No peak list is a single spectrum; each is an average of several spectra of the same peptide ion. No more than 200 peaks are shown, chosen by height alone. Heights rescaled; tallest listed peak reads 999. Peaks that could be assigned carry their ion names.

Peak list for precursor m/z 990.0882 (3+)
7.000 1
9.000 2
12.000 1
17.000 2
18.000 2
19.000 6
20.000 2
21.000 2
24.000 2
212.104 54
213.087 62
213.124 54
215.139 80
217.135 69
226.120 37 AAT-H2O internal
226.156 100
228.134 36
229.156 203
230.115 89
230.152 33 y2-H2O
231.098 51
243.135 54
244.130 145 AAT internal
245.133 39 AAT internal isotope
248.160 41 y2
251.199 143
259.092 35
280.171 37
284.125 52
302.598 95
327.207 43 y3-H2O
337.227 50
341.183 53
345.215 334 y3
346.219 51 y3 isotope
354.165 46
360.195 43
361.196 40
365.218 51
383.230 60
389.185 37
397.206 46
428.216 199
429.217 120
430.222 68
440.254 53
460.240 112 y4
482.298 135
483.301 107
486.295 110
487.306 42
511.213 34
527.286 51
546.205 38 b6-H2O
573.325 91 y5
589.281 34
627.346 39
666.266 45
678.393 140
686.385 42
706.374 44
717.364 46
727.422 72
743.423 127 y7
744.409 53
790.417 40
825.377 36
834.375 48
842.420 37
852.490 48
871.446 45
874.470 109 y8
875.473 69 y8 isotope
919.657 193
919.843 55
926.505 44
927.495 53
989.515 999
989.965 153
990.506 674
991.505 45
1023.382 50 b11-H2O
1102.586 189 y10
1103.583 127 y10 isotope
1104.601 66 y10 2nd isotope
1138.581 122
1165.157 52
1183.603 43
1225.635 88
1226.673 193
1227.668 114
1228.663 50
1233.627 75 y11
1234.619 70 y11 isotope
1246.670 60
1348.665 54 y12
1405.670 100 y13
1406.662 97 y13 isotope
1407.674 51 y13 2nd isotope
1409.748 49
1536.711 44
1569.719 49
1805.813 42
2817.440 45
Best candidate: GGDGNYGYN[+0.9840]AATEEYGN[+0.9840]MIDMGILDPTK [75%]; or GGDGN[+0.9840]YGYNAATEEYGN[+0.9840]MIDMGILDPTK [15%]

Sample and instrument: Source organism: Escherichia coli. Note that fragmentation was by HCD.